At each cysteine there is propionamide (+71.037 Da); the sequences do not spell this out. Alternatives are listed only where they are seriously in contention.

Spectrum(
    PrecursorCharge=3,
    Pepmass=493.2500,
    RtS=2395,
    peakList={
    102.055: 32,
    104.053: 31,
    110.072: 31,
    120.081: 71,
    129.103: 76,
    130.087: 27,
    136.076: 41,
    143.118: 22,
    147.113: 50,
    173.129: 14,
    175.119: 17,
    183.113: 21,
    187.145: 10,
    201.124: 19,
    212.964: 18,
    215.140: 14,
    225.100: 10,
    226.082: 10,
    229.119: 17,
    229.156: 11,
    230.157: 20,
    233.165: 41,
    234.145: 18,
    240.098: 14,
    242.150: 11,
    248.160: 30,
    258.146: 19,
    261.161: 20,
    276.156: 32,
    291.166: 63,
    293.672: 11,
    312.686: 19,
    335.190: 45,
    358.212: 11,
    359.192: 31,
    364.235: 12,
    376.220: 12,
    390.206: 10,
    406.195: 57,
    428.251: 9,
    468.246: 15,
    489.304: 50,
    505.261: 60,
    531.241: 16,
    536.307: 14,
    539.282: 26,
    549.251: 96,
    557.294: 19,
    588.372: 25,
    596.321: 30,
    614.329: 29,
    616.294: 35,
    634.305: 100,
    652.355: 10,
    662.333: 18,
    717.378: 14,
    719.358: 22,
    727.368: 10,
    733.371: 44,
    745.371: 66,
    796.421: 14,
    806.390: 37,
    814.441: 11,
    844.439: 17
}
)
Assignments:
y1 147.113
y2 234.145
y3 291.166
y4 406.195
y5 505.261
y6 634.305
y7 733.371
b3 364.235
b5 614.329
b6 745.371
b7 844.439
y1-H2O 129.103
y1-NH3 130.087
y6-H2O 616.294
y10-NH3^2 549.251
b5-H2O 596.321
a6 717.378
int VE-CO 201.124
int HS 225.100
int VE 229.119
immonium E 102.055
immonium M 104.053
immonium H 110.072
immonium Y 136.076
Best hit: LLHSYMVEVDGSK
Match probability: 0.99
Modified residues: none; Error: -0.1 ppm; Explained intensity: 54%; Bonds covered: 9 of 12; Protein: Propionyl-CoA carboxylase alpha chain, mitochondrial (PCCA, A4FV90); Protein positions: 590-602; Organism: Bos taurus; Neutral mass: 1476.728 Da; Residues the ladder does not order: L1-H3, S4-Y5
Apparently also in the isolation window: FLEQQNQVLQTK (3+, m/z 492.60): y2 248.160, b2 261.161, y3 376.220, b3 390.206, y4 489.304, y5 588.372

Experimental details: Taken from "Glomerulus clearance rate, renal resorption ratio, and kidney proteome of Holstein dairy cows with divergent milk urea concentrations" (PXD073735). Source organism: Bos taurus. Conditions of this sample: strain: German Holstein; material: kidney cortex and medulla; medium: total mixed ration, 15% crude protein. Proteins were cut into peptides with trypsin. What were the spectra measured on? Q Exactive HF.